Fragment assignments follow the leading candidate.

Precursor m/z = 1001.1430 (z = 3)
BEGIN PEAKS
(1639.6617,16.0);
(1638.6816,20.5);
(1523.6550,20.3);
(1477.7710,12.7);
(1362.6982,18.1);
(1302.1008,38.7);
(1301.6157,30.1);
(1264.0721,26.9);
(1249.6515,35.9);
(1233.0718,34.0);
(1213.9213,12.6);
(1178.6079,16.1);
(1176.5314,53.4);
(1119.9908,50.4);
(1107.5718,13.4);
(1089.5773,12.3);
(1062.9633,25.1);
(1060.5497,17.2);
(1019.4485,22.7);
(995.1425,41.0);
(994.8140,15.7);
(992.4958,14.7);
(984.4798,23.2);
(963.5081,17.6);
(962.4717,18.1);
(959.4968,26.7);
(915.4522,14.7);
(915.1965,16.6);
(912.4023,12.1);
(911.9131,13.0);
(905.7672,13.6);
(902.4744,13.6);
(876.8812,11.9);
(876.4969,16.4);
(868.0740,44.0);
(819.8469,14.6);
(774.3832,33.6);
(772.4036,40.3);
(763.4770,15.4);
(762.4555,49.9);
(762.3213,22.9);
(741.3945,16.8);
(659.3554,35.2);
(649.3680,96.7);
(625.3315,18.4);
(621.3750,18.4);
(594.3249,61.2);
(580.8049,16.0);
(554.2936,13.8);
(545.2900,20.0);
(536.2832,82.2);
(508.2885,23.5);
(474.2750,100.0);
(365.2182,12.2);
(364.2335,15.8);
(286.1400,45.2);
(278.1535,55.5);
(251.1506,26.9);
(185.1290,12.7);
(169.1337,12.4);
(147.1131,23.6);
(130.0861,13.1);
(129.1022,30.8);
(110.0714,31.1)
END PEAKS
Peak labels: no ion series assigned
ID: unassigned
Measured neutral mass: 3000.407 Da

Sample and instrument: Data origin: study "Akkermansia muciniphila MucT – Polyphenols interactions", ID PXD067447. The sample comes from Akkermansia muciniphila ATCC BAA-835. Conditions of this sample: strain: MucT (ATCC BAA-835); material: cells; medium: basal medium; treatment: vehicle control; time: 21 h. Digested with trypsin. Instrument: Orbitrap Exploris 480; fragmentation: HCD.